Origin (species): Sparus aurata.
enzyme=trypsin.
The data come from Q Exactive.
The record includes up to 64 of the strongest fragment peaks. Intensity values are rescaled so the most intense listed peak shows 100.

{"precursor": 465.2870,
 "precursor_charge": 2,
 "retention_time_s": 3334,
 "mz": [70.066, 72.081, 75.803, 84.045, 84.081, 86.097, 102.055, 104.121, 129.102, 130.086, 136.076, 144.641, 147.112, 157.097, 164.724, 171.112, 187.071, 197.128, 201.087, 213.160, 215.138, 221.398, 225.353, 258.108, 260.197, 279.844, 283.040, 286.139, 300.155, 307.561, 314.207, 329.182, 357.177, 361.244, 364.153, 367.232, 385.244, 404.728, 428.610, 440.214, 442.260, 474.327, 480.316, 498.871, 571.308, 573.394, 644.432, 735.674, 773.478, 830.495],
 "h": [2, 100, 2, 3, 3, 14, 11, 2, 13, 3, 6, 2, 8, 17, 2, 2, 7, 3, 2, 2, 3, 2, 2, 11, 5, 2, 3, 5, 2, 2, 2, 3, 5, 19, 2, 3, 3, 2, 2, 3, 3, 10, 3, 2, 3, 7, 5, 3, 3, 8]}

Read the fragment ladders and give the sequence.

The precursor is at m/z 465.2870, its charge is 2+, and its neutral mass is 928.559 Da.

The y-ion series, read from the C-terminus, with a start of 19.018 (water plus a proton):
y1 147.112: +128.094 = K
y2 260.197: +113.085 = L/I
y3 361.244: +101.047 = T
y4 474.327: +113.083 = L/I
y5 573.394: +99.067 = V
y6 644.432: +71.038 = A
y7 773.478: +129.046 = E
y8 830.495: +57.017 = G
Remaining mass between the last y ion and MH+: 99.07 = V

In the b series, reading runs from the N-terminus and begins at a proton (1.007):
b(n) 157.097: +156.090 = maybe R, or G + V; order not shown
b(n) 286.139: +129.042 = E
b(n) 357.177: +71.038 = A

With a calculated mass of 928.559 Da, VGEAVITLK is the matched peptide. Telling L from I takes more than these masses.

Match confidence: high, 99%
Identified fragments: 72.081 -> imm(V) | 361.244 -> y3 | 157.097 -> b2 | 86.097 -> imm(L/I) | 129.102 -> a2 | 102.055 -> imm(E) | 258.108 -> int. GEA | 474.327 -> y4 | 830.495 -> y8 | 147.112 -> y1 | 187.071 -> int. GE | 573.394 -> y5 | 260.197 -> y2 | 286.139 -> b3 | 357.177 -> b4 | 644.432 -> y6 | 84.081 -> imm(K-NH3) | 385.244 -> int. AVIT | 130.086 -> y1-NH3 | 197.128 -> int. IT-H2O | 773.478 -> y7 | 329.182 -> a4 | 84.045 -> imm(E-H2O) | 215.138 -> int. IT | 314.207 -> y6-NH3++ | 201.087 -> int. EA | 213.160 -> int. VI | 300.155 -> int. EAV | 171.112 -> int. AV